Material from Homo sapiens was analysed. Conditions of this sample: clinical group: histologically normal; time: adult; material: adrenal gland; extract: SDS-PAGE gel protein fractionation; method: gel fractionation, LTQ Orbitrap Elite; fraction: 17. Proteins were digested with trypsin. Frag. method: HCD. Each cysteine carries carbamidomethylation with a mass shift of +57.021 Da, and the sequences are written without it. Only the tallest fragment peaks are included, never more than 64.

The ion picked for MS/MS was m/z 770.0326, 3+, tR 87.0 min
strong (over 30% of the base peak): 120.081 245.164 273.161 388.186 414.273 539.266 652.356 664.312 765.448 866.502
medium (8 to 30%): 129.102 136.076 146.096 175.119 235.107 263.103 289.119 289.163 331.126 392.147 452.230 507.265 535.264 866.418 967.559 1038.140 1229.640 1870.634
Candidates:
  [Acetyl]-VFDFELSSQDMTTLLSYNR (possible)
Observed mass: 2307.076 Da
Fragment assignments:
ion	m/z
y_1	175.12
y_2	289.16
y_3	452.23
y_4	539.27
immonium F	120.08
immonium Y	136.08